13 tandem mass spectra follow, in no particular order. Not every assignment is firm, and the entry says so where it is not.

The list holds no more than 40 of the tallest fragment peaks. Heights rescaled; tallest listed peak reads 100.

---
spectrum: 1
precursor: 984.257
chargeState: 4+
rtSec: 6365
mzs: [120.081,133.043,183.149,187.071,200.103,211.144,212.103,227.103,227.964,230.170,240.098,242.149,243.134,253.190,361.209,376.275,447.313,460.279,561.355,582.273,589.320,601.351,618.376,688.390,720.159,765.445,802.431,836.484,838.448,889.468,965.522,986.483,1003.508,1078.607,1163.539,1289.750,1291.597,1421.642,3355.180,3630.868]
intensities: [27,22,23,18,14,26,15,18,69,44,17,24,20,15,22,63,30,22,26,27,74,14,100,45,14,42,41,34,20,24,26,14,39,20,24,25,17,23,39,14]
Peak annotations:
376.28  y1+
447.31  y2+
561.36  y3+
618.38  y4+
765.45  y5+
836.48  y6+
965.52  y7+
1078.61  y8+
361.21  b1+
460.28  b2+
589.32  b3+
688.39  b4+
802.43  b5+
889.47  b6+
1003.51  b7+
1163.54  b8+
1291.60  b9+
601.35  y4-NH3+
986.48  b7-NH3+
183.15  int. PI-CO
187.07  int. EG
200.10  int. QA
211.14  int. PI
212.10  int. NP
242.15  int. QL
243.13  int. EL
120.08  imm(F)
133.04  imm(C(cam))
230.17  tag ion
Call: (tmt)-MVEVNSNC(cam)QEGELEQQLLQANPILEAFGNAK(tmt) via the M+2 peak
Confidence in the match: 95%
Lower-ranked matches: -
Elemental formula: C163[13C]8H277N43[15N]2O56S2
Species: Drosophila melanogaster

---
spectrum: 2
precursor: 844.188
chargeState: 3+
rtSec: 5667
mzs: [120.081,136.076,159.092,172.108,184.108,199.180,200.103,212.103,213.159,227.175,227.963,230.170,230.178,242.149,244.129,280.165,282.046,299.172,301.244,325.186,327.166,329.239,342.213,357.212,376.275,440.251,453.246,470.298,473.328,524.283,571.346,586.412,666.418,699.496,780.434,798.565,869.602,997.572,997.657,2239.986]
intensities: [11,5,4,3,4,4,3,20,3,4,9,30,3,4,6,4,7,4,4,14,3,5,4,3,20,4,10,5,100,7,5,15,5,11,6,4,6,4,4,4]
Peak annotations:
376.28  y1+
473.33  y2+
586.41  y3+
699.50  y4+
798.57  y5+
869.60  y6+
997.66  y7+
227.18  b2+
470.30  b5+
571.35  b6+
997.57  b11+
666.42  b7-H2O+
199.18  a2+
172.11  int. AQ-CO
184.11  int. PN-CO
200.10  int. AQ
212.10  int. PN
213.16  int. VL
242.15  int. IQ
244.13  int. SGV
299.17  int. QAV
325.19  int. LPN
357.21  int. LSGV
453.25  int. PNIQ
524.28  int. PNIQA
230.17  tag ion
Call: LLSGVTIAQGGVLPNIQAVLLPK(tmt)
Confidence in the match: 99%
Lower-ranked matches: -
Elemental formula: C114[13C]4H205N28[15N]O31

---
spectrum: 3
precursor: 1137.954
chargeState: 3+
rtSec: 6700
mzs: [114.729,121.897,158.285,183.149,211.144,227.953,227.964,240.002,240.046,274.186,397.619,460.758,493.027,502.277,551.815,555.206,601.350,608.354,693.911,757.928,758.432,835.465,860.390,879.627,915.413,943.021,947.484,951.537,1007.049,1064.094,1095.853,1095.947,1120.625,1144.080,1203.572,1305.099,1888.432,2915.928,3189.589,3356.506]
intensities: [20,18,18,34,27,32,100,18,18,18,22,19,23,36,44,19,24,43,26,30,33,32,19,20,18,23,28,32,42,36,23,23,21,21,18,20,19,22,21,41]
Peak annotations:
502.28  b4+
601.35  b5+
835.47  b7+
551.82  b10++
608.35  b11++
757.93  b14++
943.02  b17++
1007.05  b18++
758.43  b14++ M+1
Call: (tmt)-GSGAVPHPAVLIGELEQQLLQANPILEAFGN
Confidence in the match: 90%
Lower-ranked matches: -
Elemental formula: C151[13C]4H248N39[15N]O46
Species: Drosophila melanogaster

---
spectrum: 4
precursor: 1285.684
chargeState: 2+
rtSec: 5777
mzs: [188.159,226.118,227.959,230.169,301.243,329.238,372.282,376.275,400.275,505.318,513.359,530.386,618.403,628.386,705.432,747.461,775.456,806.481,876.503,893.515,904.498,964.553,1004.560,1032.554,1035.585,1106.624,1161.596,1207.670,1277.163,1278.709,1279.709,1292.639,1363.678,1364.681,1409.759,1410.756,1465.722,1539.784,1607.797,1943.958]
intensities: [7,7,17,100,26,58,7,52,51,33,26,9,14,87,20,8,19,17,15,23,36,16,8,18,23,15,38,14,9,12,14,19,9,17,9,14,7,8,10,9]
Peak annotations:
376.28  y1+
505.32  y2+
618.40  y3+
705.43  y4+
806.48  y5+
893.52  y6+
964.55  y7+
1035.59  y8+
1106.62  y9+
1207.67  y10+
1278.71  y11+
1409.76  y12+
329.24  b1+
400.28  b2+
513.36  b3+
628.39  b4+
775.46  b5+
904.50  b6+
1032.55  b7+
1161.60  b8+
1292.64  b9+
1363.68  b10+
301.24  a1+
372.28  a2+
747.46  a5+
876.50  a6+
1004.56  a7+
1277.16  precursor-NH3++
230.17  tag ion
1279.71  y11+ M+1
1410.76  y12+ M+1
Call: (tmt)-VALDFEQEMATAAASTSLEK(tmt)
Confidence in the match: 90%
Lower-ranked matches: -
Elemental formula: C106[13C]8H186N24[15N]2O38S

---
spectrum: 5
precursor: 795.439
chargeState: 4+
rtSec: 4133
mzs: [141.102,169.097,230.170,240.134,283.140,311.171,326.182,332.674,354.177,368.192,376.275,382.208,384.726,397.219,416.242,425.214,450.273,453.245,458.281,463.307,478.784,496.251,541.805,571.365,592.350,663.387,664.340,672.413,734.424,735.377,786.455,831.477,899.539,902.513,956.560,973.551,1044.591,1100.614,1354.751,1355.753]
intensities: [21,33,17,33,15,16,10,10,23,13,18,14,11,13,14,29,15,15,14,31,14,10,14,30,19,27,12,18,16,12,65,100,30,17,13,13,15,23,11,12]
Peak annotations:
376.28  y1+
463.31  y2+
592.35  y3+
663.39  y4+
734.42  y5+
831.48  y6+
416.24  y6++
902.51  y7+
973.55  y8+
1044.59  y9+
1354.75  y13+
458.28  b2+
571.37  b3+
672.41  b4+
786.46  b5+
899.54  b6+
956.56  b7+
1100.61  b9+
141.10  int. AP-CO
169.10  int. AP
240.13  int. AAP
283.14  int. PAGG
311.17  int. AAPA
354.18  int. PAGGA
382.21  int. PAAAA
425.21  int. PAGGAA
453.25  int. PAAAAA
230.17  tag ion
1355.75  y13+ M+1
Call: (tmt)-DLITNIGSGVGAAPAGGAAPAAAAAAPAAESK(tmt) via the M+2 peak
Confidence in the match: 99%
Lower-ranked matches: -
Elemental formula: C132[13C]8H232N36[15N]2O45
Species: Drosophila melanogaster

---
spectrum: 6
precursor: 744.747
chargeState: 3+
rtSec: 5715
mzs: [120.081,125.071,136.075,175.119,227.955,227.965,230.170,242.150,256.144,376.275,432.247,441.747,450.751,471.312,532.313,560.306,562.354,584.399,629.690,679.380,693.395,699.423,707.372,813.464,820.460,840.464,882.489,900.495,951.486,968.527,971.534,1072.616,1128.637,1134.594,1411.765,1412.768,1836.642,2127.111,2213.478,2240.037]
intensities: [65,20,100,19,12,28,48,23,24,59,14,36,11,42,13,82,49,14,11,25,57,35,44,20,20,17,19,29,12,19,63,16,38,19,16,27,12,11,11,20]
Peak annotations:
175.12  y1+
1128.64  y11+
1411.77  y13+
900.50  y16++
432.25  b2+
560.31  b3+
707.37  b4+
820.46  b5+
532.31  a3+
679.38  a4+
120.08  imm(F)
230.17  tag ion
1412.77  y13+ M+1
Call: (tmt)-MAQFIPWGPTSIQVALSR via the M+1 peak
Confidence in the match: 85%
Lower-ranked matches: -
Elemental formula: C100[13C]4H164N25[15N]O26S
Species: Drosophila melanogaster

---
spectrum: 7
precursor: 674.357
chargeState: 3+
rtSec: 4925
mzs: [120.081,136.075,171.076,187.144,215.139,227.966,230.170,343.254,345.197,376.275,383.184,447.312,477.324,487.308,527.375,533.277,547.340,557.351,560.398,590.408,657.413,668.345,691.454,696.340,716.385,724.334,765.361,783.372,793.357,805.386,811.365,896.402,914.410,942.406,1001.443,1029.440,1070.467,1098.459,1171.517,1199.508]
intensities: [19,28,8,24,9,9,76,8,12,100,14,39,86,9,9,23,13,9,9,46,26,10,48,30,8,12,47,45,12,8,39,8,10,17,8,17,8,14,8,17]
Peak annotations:
376.28  y1+
477.32  y2+
590.41  y3+
691.45  y4+
345.20  b1+
533.28  b3+
696.34  b4+
783.37  b5+
914.41  b6+
1029.44  b7+
765.36  b5-H2O+
896.40  b6-H2O+
1098.46  b8-H2O+
1199.51  b9-H2O+
1001.44  a7+
668.35  precursor-H2O+++
187.14  int. TL-CO
215.14  int. TL
136.08  imm(Y)
230.17  tag ion
Call: (tmt)-DSTYSMS(fo)STLTLTK(tmt)
Confidence in the match: 40%
Lower-ranked matches: (tmt)-DSTYSMSS(fo)TLTLTK(tmt), probability 25%; (tmt)-DSTYSMSST(fo)LTLTK(tmt), probability 15%; (tmt)-DSTYS(fo)MSSTLTLTK(tmt), probability 10%
The site of the modification is ambiguous.

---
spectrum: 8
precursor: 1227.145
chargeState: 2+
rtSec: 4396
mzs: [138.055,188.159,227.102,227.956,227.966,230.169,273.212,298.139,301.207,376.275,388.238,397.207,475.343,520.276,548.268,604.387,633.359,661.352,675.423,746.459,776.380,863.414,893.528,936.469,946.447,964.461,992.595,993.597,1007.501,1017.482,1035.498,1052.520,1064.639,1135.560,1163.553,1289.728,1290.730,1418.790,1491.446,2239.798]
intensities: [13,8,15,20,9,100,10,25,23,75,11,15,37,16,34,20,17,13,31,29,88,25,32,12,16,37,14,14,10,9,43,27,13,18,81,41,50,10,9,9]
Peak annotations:
376.28  y1+
475.34  y2+
604.39  y3+
675.42  y4+
746.46  y5+
893.53  y6+
992.60  y7+
1289.73  y10+
301.21  b1+
388.24  b2+
548.27  b3+
661.35  b4+
776.38  b5+
863.41  b6+
964.46  b7+
1035.50  b8+
1163.55  b9+
946.45  b7-H2O+
1017.48  b8-H2O+
273.21  a1+
520.28  a3+
633.36  a4+
936.47  a7+
1007.50  a8+
1135.56  a9+
227.10  int. PE
298.14  int. PEA
397.21  int. PEAV
230.17  tag ion
993.60  y7+ M+1
1290.73  y10+ M+1
Call: (tmt)-ASC(cam)IDSTAQPEAVFAAEVK(tmt) via the M+1 peak
Confidence in the match: 99%
Lower-ranked matches: -
Elemental formula: C101[13C]8H176N24[15N]2O35S
Species: Drosophila melanogaster

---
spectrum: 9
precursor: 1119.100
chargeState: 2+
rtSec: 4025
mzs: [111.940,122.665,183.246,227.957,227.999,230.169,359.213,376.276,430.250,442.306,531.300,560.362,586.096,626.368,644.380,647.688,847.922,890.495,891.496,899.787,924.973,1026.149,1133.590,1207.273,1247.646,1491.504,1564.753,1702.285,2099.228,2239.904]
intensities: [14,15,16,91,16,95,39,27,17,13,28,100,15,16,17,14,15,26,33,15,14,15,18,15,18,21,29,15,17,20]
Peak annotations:
376.28  y1+
560.36  y3+
890.50  y6+
359.21  b1+
430.25  b2+
531.30  b3+
644.38  b4+
626.37  b4-H2O+
230.17  tag ion
891.50  y6+ M+1
Call: (tmt)-EATLGGTC(cam)LNVGC(cam)IPSK(tmt) via the M+2 peak
Confidence in the match: 90%
Lower-ranked matches: -
Elemental formula: C89[13C]8H165N23[15N]2O30S2
Species: Drosophila melanogaster

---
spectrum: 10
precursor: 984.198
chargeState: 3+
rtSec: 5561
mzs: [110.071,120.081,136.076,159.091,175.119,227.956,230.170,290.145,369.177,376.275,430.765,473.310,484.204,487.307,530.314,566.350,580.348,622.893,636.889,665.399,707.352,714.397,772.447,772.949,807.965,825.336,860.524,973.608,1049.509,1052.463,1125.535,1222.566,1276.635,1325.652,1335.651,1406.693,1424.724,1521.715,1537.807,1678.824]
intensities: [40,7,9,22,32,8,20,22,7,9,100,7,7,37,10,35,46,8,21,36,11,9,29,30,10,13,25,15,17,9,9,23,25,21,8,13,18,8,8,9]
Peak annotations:
175.12  y1+
290.15  y2+
825.34  y6+
1052.46  y8+
1222.57  y10+
1335.65  y11+
1406.69  y12+
1521.72  y13+
860.52  b4+
430.77  b4++
973.61  b5+
487.31  b5++
580.35  b6++
636.89  b7++
665.40  b8++
772.45  b10++
807.97  b11++
136.08  imm(Y)
159.09  imm(W)
230.17  tag ion
772.95  b10++ M+1
Call: (tmt)-K(tmt)GTDLWLGVDALGLNIYEQDDR via the M+1 peak
Confidence in the match: 99%
Lower-ranked matches: -
Elemental formula: C126[13C]8H211N31[15N]2O41

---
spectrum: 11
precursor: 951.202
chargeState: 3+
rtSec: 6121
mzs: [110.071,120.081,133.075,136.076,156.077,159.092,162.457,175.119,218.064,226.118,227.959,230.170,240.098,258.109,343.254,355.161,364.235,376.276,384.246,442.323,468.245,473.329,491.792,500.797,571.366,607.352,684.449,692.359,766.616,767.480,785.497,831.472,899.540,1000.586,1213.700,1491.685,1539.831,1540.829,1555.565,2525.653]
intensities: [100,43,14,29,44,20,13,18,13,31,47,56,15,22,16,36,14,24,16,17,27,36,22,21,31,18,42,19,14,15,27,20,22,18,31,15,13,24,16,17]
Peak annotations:
156.08  y1+
1539.83  y15+
343.25  b1+
442.32  b2+
571.37  b3+
684.45  b4+
785.50  b5+
899.54  b6+
1000.59  b7+
1213.70  b9+
767.48  b5-H2O+
226.12  int. GPA
355.16  int. PQE
364.24  int. IIH
468.25  int. PQEI
110.07  imm(H)
230.17  tag ion
Call: (tmt)-LVELTNTVNVPQEIIHLIGSGPAAH
Confidence in the match: 90%
Lower-ranked matches: -
Elemental formula: C125[13C]4H212N33[15N]O38

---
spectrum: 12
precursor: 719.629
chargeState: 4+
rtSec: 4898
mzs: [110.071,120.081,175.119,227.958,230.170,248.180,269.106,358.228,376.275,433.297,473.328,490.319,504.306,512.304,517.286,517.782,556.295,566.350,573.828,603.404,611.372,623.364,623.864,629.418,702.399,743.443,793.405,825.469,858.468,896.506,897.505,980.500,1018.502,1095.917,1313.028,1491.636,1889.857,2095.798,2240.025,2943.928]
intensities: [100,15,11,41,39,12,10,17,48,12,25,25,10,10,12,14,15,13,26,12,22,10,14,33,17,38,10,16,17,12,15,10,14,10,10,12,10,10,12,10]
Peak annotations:
175.12  y1+
743.44  y7+
858.47  y8+
1018.50  y9+
358.23  b1+
512.30  b3+
611.37  b4+
825.47  b6+
896.51  b7+
517.29  b8++
573.83  b9++
623.36  b10++
980.50  y17-H2O++
269.11  int. MH
110.07  imm(H)
230.17  tag ion
623.86  b10++ M+1
897.51  b7+ M+1
Call: (tmt)-QPGVVDAHLVMHQLTC(cam)N(deam)GVLEGIR via the M+2 peak
Confidence in the match: 90%
Lower-ranked matches: -
Elemental formula: C121[13C]4H206N35[15N]O37S2

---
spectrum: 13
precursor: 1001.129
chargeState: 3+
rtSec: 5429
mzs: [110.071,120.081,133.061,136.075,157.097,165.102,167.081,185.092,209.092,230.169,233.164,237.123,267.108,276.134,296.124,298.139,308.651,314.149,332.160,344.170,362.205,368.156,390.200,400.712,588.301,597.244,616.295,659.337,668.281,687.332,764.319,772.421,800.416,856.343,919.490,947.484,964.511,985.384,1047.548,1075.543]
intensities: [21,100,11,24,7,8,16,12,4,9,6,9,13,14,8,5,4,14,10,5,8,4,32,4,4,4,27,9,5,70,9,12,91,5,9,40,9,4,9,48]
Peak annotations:
133.06  y1+
296.12  y2+
764.32  y6+
390.20  b1+
616.30  b3+
687.33  b4+
800.42  b5+
947.48  b6+
1075.54  b7+
362.21  a1+
588.30  a3+
659.34  a4+
772.42  a5+
919.49  a6+
1047.55  a7+
157.10  int. PS-CO
167.08  int. PS-H2O
185.09  int. PS
267.11  int. HE
276.13  int. FQ
298.14  int. PEA
314.15  int. PSF-H2O
332.16  int. PSF
368.16  int. HET
110.07  imm(H)
120.08  imm(F)
136.08  imm(Y)
230.17  tag ion
Call: (tmt)-C(cam)PEALFQPSFLGMEAC(cam)GIHETTYN
Confidence in the match: 90%
Lower-ranked matches: -
Elemental formula: C129[13C]4H198N31[15N]O41S3
Species: Drosophila melanogaster

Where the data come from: The sample under study is from Drosophila melanogaster. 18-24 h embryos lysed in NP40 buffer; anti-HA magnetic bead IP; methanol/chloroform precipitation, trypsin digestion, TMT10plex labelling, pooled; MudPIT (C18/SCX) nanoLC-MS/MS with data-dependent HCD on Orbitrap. Recorded for this sample: material: embryos; time: 18-24 h after egg laying; extract: anti-HA immunoprecipitation; mixed conditions: BRWD3-HA IP and Oregon-R control IP, 3 replicates each. Digestion: trypsin. Fragment spectra were generated by HCD and measured on Orbitrap Fusion.